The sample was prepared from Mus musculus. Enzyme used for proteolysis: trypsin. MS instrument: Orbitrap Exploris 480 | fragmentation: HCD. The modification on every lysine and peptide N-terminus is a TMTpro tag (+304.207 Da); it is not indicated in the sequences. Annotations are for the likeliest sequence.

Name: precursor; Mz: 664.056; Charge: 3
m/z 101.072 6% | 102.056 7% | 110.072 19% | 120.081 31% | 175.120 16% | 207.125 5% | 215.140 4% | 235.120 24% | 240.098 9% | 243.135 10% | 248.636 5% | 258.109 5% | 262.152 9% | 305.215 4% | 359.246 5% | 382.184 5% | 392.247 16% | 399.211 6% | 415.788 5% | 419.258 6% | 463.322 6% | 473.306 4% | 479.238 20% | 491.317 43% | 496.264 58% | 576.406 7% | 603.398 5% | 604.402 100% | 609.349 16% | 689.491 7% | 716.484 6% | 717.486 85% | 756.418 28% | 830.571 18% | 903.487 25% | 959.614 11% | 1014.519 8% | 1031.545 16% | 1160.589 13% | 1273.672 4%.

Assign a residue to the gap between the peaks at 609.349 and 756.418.
Peak-to-peak difference 147.069; matches phenylalanine (F), residue mass 147.068.

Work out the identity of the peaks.
m/z 175.120: y1
m/z 262.152: y2
m/z 399.211: y3
m/z 496.264: y4
m/z 248.636: y4(2+)
m/z 609.349: y5
m/z 756.418: y6
m/z 903.487: y7
m/z 1031.545: y8
m/z 1160.589: y9
m/z 1273.672: y10
m/z 392.247: b1
m/z 491.317: b2
m/z 604.402: b3
m/z 717.486: b4
m/z 830.571: b5
m/z 959.614: b6
m/z 382.184: y3-NH3
m/z 479.238: y4-NH3
m/z 1014.519: y8-NH3
m/z 473.306: b2-H2O
m/z 463.322: a2
m/z 576.406: a3
m/z 689.491: a4
m/z 207.125: internal PH-CO
m/z 215.140: internal LE-CO
m/z 235.120: internal PH
m/z 240.098: internal EQ-H2O
m/z 243.135: internal LE
m/z 258.109: internal EQ
m/z 101.072: immonium Q
m/z 102.056: immonium E
m/z 110.072: immonium H
m/z 120.081: immonium F
m/z 305.215: whole tag

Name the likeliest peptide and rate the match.
SVLLLEQFFLPHSR (0.99)

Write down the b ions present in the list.
b1, b2, b3, b4, b5 and b6.